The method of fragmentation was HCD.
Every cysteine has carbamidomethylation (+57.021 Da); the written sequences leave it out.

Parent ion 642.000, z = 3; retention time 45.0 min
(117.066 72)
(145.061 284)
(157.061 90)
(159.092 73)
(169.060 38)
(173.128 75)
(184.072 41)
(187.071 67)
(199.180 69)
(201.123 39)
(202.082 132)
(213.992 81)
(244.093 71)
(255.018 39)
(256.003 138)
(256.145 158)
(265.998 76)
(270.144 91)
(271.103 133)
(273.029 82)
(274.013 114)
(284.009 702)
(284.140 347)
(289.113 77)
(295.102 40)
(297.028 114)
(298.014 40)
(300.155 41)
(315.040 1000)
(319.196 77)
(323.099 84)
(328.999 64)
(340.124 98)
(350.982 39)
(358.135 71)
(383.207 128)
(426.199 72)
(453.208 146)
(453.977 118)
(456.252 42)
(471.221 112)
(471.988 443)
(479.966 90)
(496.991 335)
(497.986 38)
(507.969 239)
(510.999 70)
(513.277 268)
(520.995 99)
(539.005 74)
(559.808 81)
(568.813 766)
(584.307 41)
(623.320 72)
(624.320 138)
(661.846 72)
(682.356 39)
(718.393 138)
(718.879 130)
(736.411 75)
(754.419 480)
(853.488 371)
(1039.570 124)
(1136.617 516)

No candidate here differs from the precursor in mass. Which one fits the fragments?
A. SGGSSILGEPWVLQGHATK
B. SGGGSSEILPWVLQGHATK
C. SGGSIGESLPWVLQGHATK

A = SGGSSILGEPWVLQGHATK. Looking at matched b and y ions, we get 13 for A, 10 for B and 11 for C.

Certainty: 99%
Peak identities: a(2) 117.066, b(2) 145.061, imm. W 159.092, int GE-H2O 169.060, int SI-CO 173.128, b(3)-H2O 184.072, int GE 187.071, int SI 201.123, b(3) 202.082, int PW-CO 256.145, b(4)-H2O 271.103, int PW 284.140, b(4) 289.113, int LGE 300.155, y(3) 319.196, b(5)-H2O 358.135, int PWV 383.207, y(4) 456.252, b(6)-H2O 471.221, y(5) 513.277, y(10)-H2O 2+ 559.808, y(10) 2+ 568.813, b(7)-H2O 584.307, y(6)-H2O 623.320, y(12) 2+ 661.846, y(13) 2+ 718.393, y(7)-H2O 736.411, y(7) 754.419, y(8) 853.488, y(9) 1039.570, y(10) 1136.617